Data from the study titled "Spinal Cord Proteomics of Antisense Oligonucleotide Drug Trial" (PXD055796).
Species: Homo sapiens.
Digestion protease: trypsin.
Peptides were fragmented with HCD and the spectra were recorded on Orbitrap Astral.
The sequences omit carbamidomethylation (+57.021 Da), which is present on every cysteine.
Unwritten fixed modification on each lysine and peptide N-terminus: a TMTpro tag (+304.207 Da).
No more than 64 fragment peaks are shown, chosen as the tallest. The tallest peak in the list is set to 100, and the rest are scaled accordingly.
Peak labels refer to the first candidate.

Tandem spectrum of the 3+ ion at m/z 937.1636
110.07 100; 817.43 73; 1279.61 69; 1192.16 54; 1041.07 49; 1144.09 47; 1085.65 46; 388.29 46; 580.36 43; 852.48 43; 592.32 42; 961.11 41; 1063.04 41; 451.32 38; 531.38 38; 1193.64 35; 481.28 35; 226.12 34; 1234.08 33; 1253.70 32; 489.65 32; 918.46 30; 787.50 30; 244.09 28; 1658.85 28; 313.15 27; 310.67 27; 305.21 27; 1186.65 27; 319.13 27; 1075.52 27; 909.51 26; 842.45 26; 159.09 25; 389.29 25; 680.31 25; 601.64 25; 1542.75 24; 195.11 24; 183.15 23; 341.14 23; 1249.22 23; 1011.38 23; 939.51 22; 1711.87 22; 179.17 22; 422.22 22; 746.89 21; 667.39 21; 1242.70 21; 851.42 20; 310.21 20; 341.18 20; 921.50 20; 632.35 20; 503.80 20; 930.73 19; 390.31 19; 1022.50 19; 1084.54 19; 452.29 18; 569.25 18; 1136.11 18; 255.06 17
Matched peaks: H immonium (110.07), intact tag (305.21), a1 (390.31), y1 (451.32), y2 (580.36), y3 (667.39), b11^2 (746.89), b5 (852.48), b6-H2O (921.50), b6 (939.51), b16^2 (1022.50), b17-H2O^2 (1063.04), y8 (1186.65)
Peptide: LTFGESLMTHAMTFTAVSEK
Probability: 90%
Calculated monoisotopic mass: 2808.4687 Da
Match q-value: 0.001
Protein: Bleomycin hydrolase (BLMH, Q13867)
Protein's organism: Homo sapiens
Neutral mass: 2808.469 Da
Residues the ladder does not order: L1-E5, L7-A11, T13-A16